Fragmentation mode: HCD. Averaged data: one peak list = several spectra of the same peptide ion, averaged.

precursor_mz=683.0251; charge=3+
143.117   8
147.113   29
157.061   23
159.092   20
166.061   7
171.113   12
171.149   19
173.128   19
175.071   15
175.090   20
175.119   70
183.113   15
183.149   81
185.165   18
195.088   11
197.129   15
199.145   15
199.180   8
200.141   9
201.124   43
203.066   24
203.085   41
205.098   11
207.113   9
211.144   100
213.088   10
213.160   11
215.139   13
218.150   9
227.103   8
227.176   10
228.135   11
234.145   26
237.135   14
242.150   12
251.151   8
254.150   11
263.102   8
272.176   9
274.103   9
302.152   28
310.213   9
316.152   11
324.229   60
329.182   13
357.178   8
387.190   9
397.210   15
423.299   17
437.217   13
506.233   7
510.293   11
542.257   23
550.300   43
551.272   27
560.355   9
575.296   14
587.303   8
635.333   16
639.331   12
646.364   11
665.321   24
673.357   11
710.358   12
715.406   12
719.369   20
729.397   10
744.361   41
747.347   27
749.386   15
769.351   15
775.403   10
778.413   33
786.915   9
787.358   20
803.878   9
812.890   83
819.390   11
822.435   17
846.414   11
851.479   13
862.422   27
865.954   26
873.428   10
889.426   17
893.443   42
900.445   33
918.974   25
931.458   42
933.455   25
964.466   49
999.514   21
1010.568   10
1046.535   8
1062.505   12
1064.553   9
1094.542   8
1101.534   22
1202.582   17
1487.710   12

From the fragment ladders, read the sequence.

Given a precursor m/z of 683.0251 and a charge of 3+, the neutral mass equals 2046.053 Da.

Beginning at water plus a proton (19.018), read the y ions from the C-terminus:
y1 175.119: +156.101 = R
y3 437.217: +262.098 = a gap (could be D + F, or M + M, in either order)
y4 550.300: +113.083 = L/I
y5 665.321: +115.021 = D
y6 778.413: +113.092 = L/I
y7 893.443: +115.030 = D
y8 964.466: +71.023 = A
y9 1101.534: +137.068 = H
y10 1202.582: +101.048 = T
y 1487.710: +285.128 = a gap (could be E + R, or V + W, in either order)
MH+ minus the last y ion: 559.35 = a gap, not read here

b series, reading in from the N-terminus, initial value a proton (1.007):
b2 211.144: +210.137 = a gap (could be L/I + P, in either order)
b3 324.229: +113.085 = L/I
b4 423.299: +99.070 = V
b5 560.355: +137.056 = H

Together the steps give [gap 210.137]LVH[gap 285.128]THADLDL[gap 262.098]R, with each open stretch written as its mass. Read L as L or I.

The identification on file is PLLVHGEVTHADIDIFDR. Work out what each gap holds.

PL weighs 210.137, for the gap of 210.137.
GEV weighs 285.132, for the gap of 285.128.
FD weighs 262.095, for the gap of 262.098.
The peptide's calculated mass is 2046.053 Da.

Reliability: 0.99
Peak identities: 175.119 [y1+], 437.217 [y3+], 550.300 [y4+], 665.321 [y5+], 778.413 [y6+], 893.443 [y7+], 964.466 [y8+], 1101.534 [y9+], 551.272 [y9++], 1202.582 [y10+], 1487.710 [y13+], 744.361 [y13++], 812.890 [y14++], 862.422 [y15++], 918.974 [y16++], 211.144 [b2+], 324.229 [b3+], 423.299 [b4+], 560.355 [b5+], 635.333 [b12++], 749.386 [b14++], 542.257 [y9-H2O++], 803.878 [y14-H2O++], 183.149 [a2+], 173.128 [internal VT-CO], 183.113 [internal VT-H2O], 185.165 [internal LV-CO], 195.088 [internal HG], 199.180 [internal LL-CO], 201.124 [internal VT], 213.160 [internal LV], 227.176 [internal LL], 237.135 [internal VH], 263.102 [internal FD], 387.190 [internal GEVT]